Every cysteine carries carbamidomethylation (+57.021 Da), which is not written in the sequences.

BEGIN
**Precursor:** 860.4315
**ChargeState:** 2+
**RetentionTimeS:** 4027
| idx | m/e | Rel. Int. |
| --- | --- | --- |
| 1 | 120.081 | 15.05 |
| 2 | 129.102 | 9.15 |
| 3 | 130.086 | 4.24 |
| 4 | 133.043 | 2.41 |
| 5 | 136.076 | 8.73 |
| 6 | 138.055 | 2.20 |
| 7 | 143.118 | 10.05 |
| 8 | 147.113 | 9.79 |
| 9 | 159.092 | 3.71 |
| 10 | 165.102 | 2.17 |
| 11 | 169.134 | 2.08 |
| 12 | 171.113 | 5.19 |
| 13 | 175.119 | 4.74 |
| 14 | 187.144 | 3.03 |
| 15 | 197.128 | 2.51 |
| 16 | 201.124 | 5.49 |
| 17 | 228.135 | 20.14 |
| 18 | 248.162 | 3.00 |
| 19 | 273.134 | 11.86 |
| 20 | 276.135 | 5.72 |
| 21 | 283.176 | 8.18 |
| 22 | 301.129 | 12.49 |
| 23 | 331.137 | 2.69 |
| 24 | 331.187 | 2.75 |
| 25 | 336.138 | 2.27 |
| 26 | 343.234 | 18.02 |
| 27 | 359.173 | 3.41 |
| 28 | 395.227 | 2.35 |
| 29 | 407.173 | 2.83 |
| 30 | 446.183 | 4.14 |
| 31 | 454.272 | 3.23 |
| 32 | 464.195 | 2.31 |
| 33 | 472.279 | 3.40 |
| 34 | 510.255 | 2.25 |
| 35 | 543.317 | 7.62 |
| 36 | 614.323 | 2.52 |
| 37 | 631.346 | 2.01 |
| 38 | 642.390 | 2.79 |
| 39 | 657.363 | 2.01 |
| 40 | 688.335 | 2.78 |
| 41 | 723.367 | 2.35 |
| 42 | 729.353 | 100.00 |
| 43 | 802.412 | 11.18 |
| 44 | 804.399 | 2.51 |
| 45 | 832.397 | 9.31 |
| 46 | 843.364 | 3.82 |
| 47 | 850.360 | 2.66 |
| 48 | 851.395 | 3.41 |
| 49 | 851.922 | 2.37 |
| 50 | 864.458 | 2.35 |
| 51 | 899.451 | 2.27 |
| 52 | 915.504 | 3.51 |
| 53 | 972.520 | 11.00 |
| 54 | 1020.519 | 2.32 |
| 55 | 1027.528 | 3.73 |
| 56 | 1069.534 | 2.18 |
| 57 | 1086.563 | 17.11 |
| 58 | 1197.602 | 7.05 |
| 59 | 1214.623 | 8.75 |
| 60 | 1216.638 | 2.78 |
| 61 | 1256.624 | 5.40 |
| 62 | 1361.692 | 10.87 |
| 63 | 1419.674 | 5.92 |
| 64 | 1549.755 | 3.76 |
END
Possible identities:
* AVGMFQNGICVAEPVK 99%
Mods: only the fixed ones; Molecular formula: C75H122N20O22S2; Error: +0.0 ppm; Share of listed intensity explained: 46%; Backbone bonds with an ion: 13 of 15; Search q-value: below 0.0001
Fragment ions: 120.081 [immonium F], 129.102 [y1-H2O], 130.086 [y1-NH3], 133.043 [immonium C(cam)], 143.118 [a2], 147.113 [y1], 169.134 [internal-PV-CO], 171.113 [b2], 197.128 [internal-PV], 228.135 [b3], 276.135 [internal-FQ], 336.138 [internal-GMF], 343.234 [y3], 359.173 [b4], 407.173 [internal-MFQ], 454.272 [y4-H2O], 472.279 [y4], 543.317 [y5], 642.390 [y6], 802.412 [y7], 851.922 [parent-NH3(2+)], 915.504 [y8], 972.520 [y9], 1069.534 [y10-NH3], 1086.563 [y10], 1197.602 [y11-NH3], 1214.623 [y11], 1361.692 [y12], 1549.755 [y14]
Looks chimeric with: HYYSGEIFNVDFTK, 2+, precursor 860.40. Ions: 248.162 [y2], 301.129 [b2], 395.227 [y3], 464.195 [b3], 510.255 [y4], 723.367 [y6], 1256.624 [y11], 1419.674 [y12]

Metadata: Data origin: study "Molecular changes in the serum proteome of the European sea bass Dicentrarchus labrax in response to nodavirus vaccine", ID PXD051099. Sample species: Dicentrarchus labrax. Experimental condition: material: blood serum. Proteolytic enzyme: trypsin. Instrument used: Orbitrap Exploris 480.